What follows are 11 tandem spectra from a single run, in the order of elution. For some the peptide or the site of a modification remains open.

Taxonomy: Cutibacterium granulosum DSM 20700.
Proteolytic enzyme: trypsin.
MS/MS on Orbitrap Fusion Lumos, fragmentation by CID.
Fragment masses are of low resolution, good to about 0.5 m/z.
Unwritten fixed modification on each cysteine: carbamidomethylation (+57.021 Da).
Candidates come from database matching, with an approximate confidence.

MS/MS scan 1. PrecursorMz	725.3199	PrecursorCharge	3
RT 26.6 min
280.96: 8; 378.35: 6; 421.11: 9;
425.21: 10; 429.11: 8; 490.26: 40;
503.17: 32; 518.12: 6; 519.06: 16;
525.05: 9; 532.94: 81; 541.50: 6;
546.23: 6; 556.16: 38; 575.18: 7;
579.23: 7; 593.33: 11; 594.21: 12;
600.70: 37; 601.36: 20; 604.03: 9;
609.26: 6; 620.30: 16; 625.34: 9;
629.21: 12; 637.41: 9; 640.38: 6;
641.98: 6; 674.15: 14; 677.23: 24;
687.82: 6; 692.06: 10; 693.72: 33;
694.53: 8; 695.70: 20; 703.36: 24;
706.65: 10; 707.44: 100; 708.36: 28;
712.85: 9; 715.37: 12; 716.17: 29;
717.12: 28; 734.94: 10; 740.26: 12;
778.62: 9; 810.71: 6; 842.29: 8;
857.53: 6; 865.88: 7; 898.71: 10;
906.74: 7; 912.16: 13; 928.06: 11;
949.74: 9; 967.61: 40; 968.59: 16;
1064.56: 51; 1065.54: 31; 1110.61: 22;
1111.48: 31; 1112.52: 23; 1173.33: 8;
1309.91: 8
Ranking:
* RYMHNYNMPPYSTGETGR - 0.90
Elemental formula: C93H136N28O29S2
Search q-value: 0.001
Observed mass: 2172.938 Da
Ions assigned: 490.26 b7²⁺ or b11³⁺, 519.06 b12³⁺ or y5, 532.94 y10²⁺, 556.16 b8²⁺, 620.30 y6, 707.44 y7, 708.36 y7 iso1, 928.06 y16²⁺, 967.61 y9, 968.59 y9 iso1, 1064.56 y10, 1065.54 y10 iso1, 1110.61 b8

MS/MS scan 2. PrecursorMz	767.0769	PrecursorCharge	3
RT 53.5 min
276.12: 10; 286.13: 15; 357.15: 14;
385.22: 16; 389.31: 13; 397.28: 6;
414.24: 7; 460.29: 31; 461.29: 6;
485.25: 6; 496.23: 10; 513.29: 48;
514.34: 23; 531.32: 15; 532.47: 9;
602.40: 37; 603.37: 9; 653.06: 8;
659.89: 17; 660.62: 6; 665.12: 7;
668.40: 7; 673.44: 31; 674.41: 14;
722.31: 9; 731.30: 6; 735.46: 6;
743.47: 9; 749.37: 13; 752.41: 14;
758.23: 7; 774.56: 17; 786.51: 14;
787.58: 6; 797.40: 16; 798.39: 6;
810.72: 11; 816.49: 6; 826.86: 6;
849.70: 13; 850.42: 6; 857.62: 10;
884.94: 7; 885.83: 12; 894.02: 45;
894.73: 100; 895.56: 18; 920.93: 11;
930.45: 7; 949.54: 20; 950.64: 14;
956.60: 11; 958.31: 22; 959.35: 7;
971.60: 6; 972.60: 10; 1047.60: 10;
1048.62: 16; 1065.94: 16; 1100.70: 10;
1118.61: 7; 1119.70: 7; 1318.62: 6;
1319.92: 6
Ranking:
* VADVQPAAPHNVENALAAAALTR - 0.99
Elemental formula: C99H163N31O32
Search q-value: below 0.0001
Observed mass: 2298.209 Da
Ions assigned: 276.12 y2, 286.13 b3, 385.22 b4, 389.31 y3, 460.29 y4, 461.29 y4 iso1, 485.25 a5, 496.23 b5-NH3, 513.29 b5, 531.32 y5, 602.40 y6, 603.37 y6 iso1, 665.12 b13²⁺, 673.44 y7, 674.41 y7 iso1, 722.31 b14²⁺, 735.46 b8-NH3, 752.41 b8, 774.56 y15²⁺, 786.51 y8, 787.58 y8 iso1, 849.70 b17²⁺, 857.62 y9, 894.02 y18²⁺, 920.93 b19²⁺, 958.31 y19²⁺, 971.60 y10, 1100.70 y11 or y22²⁺

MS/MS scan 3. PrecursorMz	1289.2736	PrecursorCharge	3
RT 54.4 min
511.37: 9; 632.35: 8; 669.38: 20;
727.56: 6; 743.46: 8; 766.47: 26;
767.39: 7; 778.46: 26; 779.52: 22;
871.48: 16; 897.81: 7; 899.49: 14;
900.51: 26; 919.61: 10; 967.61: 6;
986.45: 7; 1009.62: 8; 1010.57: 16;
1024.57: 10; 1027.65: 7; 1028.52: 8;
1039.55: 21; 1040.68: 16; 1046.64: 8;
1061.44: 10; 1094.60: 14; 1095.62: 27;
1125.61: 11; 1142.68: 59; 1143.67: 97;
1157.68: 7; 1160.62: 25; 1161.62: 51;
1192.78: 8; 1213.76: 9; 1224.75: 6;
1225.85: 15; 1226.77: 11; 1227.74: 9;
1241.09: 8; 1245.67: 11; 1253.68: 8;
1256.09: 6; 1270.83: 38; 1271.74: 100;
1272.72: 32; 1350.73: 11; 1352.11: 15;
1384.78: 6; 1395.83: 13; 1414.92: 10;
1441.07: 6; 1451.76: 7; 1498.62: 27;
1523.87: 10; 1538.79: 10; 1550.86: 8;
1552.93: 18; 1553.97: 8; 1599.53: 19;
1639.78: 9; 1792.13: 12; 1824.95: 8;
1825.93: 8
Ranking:
* VGRPGAIDASDLNEGAETAGMTLTSTHNLDSDWQAHK - 0.90
Elemental formula: C161H253N49O60S
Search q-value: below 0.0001
Observed mass: 3864.799 Da
Ions assigned: 669.38 y5, 766.47 b8, 871.48 y7, 986.45 y8, 1010.57 y28³⁺, 1039.55 b11, 1040.68 b11 iso1, 1213.76 y10, 1350.73 y11, 1395.83 b14, 1441.07 b29²⁺, 1451.76 y12, 1498.62 b30²⁺, 1523.87 b16, 1538.79 y13, 1550.86 y29²⁺, 1599.53 b32²⁺ or y30-H2O²⁺, 1639.78 y14, 1792.13 b35²⁺, 1824.95 b19, 1825.93 b19 iso1

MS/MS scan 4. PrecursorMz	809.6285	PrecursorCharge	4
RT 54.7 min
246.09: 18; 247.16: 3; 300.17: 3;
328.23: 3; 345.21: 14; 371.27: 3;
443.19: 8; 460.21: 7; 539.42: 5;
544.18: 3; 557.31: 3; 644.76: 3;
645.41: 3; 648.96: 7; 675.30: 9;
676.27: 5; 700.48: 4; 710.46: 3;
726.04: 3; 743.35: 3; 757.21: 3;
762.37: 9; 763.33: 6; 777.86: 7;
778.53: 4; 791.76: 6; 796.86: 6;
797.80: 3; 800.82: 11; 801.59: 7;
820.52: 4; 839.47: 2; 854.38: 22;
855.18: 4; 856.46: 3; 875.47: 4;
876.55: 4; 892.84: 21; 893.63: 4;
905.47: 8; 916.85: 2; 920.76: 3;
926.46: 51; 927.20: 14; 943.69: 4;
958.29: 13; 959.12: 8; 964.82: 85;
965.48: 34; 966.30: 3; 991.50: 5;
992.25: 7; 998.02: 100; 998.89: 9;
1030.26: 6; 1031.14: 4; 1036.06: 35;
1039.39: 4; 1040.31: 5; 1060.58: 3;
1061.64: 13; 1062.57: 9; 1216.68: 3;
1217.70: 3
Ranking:
* MNVDTDTQYAFSRPVVDHVM[Oxidation]TNYSGMLK - 0.55
* MNVDTDTQYAFSRPVVDHVMTNYSGM[Oxidation]LK - 0.35
Observed mass: 3234.485 Da
Ions assigned under the best match: 246.09 b2, 328.23 b3-NH3, 345.21 b3, 443.19 b4-NH3, 460.21 b4, 892.84 y23³⁺, 905.47 b8, 926.46 y24³⁺, 964.82 y25³⁺, 1060.58 y9

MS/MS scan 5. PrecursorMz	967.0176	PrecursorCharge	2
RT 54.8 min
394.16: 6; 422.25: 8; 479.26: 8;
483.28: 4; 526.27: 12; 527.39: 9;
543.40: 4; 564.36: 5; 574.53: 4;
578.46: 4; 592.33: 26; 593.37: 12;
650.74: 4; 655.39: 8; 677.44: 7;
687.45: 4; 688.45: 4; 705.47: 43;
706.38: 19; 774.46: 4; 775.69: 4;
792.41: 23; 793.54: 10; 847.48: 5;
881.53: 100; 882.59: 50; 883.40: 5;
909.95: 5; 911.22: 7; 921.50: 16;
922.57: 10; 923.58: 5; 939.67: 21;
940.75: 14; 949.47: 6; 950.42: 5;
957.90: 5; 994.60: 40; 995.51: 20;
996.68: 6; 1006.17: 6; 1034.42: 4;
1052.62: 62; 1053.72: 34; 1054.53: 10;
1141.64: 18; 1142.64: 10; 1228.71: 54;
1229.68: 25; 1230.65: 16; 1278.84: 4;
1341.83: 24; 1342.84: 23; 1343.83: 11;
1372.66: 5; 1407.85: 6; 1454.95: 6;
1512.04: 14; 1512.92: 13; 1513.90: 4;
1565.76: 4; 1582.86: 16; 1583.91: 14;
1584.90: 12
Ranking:
* GGHVAGLLSFLPEEHITR - 0.99
Elemental formula: C87H137N25O25
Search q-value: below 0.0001
Observed mass: 1932.021 Da
Ions assigned: 394.16 a5, 422.25 b5, 479.26 b6, 526.27 y4, 564.36 a7, 574.53 b7-H2O, 592.33 b7, 593.37 b7 iso1, 655.39 y5, 677.44 a8, 687.45 b8-H2O, 688.45 b8-NH3, 705.47 b8, 706.38 b8 iso1, 774.46 b9-H2O, 792.41 b9, 793.54 b9 iso1, 881.53 y7, 882.59 y7 iso1, 921.50 b10-H2O, 922.57 b10-H2O iso1, 939.67 b10, 940.75 b10 iso1, 994.60 y8, 995.51 y8 iso1, 1052.62 b11, 1053.72 b11 iso1, 1141.64 y9, 1142.64 y9 iso1, 1228.71 y10, 1229.68 y10 iso1, 1278.84 b13, 1341.83 y11, 1342.84 y11 iso1, 1407.85 b14, 1454.95 y12, 1512.04 y13, 1512.92 y13 iso1, 1565.76 y14-NH3, 1582.86 y14, 1583.91 y14 iso1

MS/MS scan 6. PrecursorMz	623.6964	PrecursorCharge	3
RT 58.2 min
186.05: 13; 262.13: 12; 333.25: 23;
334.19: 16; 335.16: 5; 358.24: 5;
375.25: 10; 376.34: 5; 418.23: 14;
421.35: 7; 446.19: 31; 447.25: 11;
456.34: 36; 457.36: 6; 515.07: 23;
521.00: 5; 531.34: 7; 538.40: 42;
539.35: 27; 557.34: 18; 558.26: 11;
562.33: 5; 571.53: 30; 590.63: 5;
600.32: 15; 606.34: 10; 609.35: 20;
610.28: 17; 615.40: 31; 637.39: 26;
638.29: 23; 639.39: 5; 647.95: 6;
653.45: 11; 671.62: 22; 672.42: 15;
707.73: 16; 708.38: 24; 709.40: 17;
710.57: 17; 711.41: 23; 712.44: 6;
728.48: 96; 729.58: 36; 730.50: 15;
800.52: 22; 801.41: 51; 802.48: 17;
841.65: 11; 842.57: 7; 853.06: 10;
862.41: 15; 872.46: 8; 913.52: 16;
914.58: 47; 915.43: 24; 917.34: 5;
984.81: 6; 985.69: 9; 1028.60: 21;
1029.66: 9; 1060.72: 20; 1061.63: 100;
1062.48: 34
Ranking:
* TKIAGDVTELIGNTPLVK - 0.90
Elemental formula: C83H145N21O27
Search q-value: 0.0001
Observed mass: 1868.067 Da
Ions assigned: 421.35 y8²⁺, 456.34 y4, 457.36 y4 iso1, 515.07 b10²⁺, 557.34 y5, 562.33 b11-H2O²⁺, 571.53 b11²⁺, 600.32 b12²⁺, 647.95 b13-H2O²⁺, 653.45 y6-H2O, 707.73 b14²⁺, 711.41 y7-NH3, 712.44 y7-NH3 iso1, 728.48 y7, 729.58 y7 iso1, 841.65 y8, 842.57 y8 iso1, 853.06 b17-H2O²⁺, 1028.60 b10, 1029.66 b10 iso1

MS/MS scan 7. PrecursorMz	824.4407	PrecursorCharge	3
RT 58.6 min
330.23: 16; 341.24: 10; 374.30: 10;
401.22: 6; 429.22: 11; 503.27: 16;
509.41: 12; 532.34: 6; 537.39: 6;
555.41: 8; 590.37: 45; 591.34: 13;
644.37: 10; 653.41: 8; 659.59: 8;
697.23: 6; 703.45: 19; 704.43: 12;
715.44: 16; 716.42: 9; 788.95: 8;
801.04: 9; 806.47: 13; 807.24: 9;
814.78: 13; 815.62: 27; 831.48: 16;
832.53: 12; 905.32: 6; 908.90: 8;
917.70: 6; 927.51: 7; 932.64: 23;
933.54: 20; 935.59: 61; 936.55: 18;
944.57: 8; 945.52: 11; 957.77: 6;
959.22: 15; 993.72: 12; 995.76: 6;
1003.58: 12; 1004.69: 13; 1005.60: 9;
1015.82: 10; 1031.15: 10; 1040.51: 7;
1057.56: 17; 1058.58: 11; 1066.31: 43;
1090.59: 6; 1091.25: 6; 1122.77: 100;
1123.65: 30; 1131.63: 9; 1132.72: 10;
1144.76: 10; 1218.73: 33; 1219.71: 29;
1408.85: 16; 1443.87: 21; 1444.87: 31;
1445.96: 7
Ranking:
* VKLTITM[Oxidation]TFDELKPTLDQAYK - 0.90
Elemental formula: C112H183N25O35S
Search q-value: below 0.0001
Observed mass: 2470.300 Da
Ions assigned: 341.24 b3, 509.41 y4, 532.34 y9²⁺, 537.39 b5-H2O, 555.41 b5, 644.37 y11-H2O²⁺, 653.41 y11²⁺, 908.90 y15²⁺, 935.59 y8, 936.55 y8 iso1, 959.22 y16²⁺, 1015.82 y17²⁺, 1066.31 y18²⁺, 1122.77 y19²⁺, 1408.85 b12

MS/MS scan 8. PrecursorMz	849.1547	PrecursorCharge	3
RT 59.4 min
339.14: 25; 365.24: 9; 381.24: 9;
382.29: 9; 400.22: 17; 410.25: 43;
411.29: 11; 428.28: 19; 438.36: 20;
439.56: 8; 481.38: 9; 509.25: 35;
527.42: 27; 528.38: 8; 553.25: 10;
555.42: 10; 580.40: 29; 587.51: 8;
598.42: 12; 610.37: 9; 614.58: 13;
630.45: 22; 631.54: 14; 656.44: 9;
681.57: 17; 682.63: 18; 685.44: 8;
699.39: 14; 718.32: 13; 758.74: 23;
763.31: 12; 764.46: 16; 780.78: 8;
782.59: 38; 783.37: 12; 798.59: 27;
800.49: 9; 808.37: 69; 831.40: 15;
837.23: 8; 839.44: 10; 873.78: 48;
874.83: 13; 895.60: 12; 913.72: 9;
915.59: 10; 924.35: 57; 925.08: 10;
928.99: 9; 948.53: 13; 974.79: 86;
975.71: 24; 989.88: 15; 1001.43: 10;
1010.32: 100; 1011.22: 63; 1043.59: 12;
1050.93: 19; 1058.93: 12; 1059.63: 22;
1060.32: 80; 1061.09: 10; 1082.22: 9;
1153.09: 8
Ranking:
* LGASVVATTMVPHVIASIPDKTLPK - 0.90
Elemental formula: C115H197N29O33S
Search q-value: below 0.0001
Observed mass: 2544.442 Da
Ions assigned: 410.25 b5-H2O, 411.29 b5-H2O iso1, 428.28 b5, 527.42 b6, 528.38 b6 iso1, 580.40 b7-H2O, 598.42 b7, 681.57 b8-H2O, 682.63 b14²⁺, 699.39 b8, 758.74 y14²⁺, 782.59 b9-H2O, 798.59 y7, 800.49 b9, 808.37 y15²⁺, 873.78 y16²⁺, 924.35 y17²⁺, 974.79 y18²⁺, 1010.32 y19²⁺, 1059.63 y20²⁺, 1153.09 y22²⁺

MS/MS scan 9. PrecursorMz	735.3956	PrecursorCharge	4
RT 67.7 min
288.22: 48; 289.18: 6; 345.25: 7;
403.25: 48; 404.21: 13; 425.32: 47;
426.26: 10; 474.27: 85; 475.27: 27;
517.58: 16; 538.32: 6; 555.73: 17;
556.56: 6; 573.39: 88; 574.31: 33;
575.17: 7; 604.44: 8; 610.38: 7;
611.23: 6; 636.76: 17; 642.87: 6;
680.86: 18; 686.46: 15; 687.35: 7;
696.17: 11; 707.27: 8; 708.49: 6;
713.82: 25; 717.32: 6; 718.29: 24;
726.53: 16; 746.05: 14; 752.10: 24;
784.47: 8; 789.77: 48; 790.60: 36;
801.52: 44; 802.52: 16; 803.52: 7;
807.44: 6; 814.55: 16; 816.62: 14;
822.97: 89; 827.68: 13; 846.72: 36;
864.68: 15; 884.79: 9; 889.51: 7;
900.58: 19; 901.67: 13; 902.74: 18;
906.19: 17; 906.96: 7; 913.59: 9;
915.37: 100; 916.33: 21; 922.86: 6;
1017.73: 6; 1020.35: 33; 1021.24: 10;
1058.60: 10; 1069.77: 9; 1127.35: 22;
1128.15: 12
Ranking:
* AVHAATTPVVSAIGHEADTPIVDLVADLR - 0.99
Elemental formula: C129H212N36O42
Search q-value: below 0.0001
Observed mass: 2937.553 Da
Ions assigned: 288.22 y2, 403.25 y3, 404.21 y3 iso1, 474.27 y4, 475.27 y4 iso1, 573.39 y5, 574.31 y5 iso1, 686.46 y6, 687.35 y6 iso1, 752.10 b23³⁺, 784.47 y7-NH3, 789.77 b24³⁺, 801.52 y7, 802.52 y7 iso1, 864.68 b18²⁺, 884.79 b27³⁺, 900.58 y8, 901.67 y8 iso1, 906.19 b19-H2O²⁺, 915.37 b19²⁺, 1020.35 b21²⁺, 1069.77 b22²⁺, 1127.35 b23²⁺

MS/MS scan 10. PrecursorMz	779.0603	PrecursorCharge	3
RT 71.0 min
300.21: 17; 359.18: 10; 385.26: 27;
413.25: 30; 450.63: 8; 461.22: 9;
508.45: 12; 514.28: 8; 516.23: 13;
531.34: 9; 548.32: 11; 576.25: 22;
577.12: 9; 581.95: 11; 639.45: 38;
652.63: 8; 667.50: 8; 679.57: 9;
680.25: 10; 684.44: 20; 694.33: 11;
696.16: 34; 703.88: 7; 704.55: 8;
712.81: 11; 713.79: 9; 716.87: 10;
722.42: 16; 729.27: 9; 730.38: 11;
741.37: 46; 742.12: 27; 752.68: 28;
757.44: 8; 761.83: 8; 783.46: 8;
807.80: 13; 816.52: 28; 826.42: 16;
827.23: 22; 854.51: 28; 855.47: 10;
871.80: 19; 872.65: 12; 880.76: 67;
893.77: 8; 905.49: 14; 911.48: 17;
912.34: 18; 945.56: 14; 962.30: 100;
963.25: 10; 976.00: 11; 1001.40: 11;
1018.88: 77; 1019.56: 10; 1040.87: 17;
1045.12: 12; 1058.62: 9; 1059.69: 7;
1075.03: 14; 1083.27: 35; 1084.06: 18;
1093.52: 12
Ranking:
* GIELYQQLLDFDERDDLPR - 0.99
Elemental formula: C103H159N27O35
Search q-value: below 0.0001
Observed mass: 2334.159 Da
Ions assigned: 300.21 b3, 385.26 y3, 413.25 b4, 508.45 y8²⁺, 548.32 a5, 576.25 b5, 577.12 b5 iso1, 581.95 y9²⁺, 639.45 y10²⁺, 696.16 y11²⁺, 752.68 y12²⁺, 816.52 y13²⁺, 880.76 y14²⁺, 945.56 b8, 962.30 y15²⁺, 976.00 b16²⁺, 1018.88 y16²⁺, 1058.62 b9, 1059.69 b9 iso1, 1083.27 y17²⁺

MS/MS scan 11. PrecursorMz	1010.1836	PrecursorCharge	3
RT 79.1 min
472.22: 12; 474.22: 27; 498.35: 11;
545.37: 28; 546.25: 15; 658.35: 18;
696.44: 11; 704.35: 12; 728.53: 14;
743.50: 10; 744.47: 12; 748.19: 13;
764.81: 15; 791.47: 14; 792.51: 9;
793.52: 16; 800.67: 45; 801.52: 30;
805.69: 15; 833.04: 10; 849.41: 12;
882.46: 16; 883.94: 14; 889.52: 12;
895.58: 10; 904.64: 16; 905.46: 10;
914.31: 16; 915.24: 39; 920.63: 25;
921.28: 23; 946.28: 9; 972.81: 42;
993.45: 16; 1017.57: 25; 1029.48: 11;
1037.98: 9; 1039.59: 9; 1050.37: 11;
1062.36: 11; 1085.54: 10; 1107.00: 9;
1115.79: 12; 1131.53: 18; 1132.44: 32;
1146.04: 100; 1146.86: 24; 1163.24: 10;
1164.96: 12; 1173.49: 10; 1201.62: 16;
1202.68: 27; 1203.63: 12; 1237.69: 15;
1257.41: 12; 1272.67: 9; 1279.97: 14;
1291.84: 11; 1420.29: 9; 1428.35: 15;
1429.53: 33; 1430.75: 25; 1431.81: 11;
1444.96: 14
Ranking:
* DQIESIDERDIDRIEAIILSMTPAER - 0.90
Elemental formula: C127H214N36O47S
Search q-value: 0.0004
Observed mass: 3027.529 Da
Ions assigned: 472.22 y4, 704.35 y6, 791.47 y7, 792.51 y7 iso1, 793.52 b13²⁺, 800.67 y14²⁺, 904.64 y8, 905.46 y8 iso1, 1017.57 y9, 1050.37 y18²⁺, 1163.24 b20²⁺ or y20-H2O²⁺, 1201.62 y11 or b10, 1429.53 b12